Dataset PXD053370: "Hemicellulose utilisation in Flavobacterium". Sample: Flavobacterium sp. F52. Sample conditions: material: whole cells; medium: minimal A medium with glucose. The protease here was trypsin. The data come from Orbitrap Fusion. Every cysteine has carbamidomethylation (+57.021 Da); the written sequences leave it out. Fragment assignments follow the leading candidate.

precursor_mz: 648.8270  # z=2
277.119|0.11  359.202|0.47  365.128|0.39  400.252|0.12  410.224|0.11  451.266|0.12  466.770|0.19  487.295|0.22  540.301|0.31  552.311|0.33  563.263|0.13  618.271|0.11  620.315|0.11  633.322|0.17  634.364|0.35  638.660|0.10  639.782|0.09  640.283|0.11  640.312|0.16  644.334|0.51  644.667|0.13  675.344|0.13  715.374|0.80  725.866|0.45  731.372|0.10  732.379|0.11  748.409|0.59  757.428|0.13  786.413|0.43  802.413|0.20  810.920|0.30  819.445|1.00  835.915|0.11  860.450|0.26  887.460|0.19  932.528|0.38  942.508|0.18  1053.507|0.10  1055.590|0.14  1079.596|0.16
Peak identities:
359.20,y3
365.13,b3
410.22,y7++
466.77,y8++
487.30,y4
540.30,y9++
620.32,y10++
634.36,y5
640.31,p-NH3++
731.37,y6-NH3
748.41,y6
802.41,y7-NH3
819.45,y7
932.53,y8
1079.60,y9
Proposed sequence: GCFLANFKPSR
Probability: 99%
Could also be: none in contention
PTMs: only the fixed ones
Elemental formula: C58H89N17O15S
Share of listed intensity explained: 47%
Backbone bonds with an ion: 8 of 10
Protein: GldK (pkn1_2, A0A1G5KD68)
Location: 342-352
Observed mass: 1295.639 Da
Probable second peptide in the scan: FEVKEPGEGSTAYTYIR [z=3] - b2 277.12, y3 451.27, y4 552.31, b5 633.32, y5 715.37, y6 786.41, y7 887.46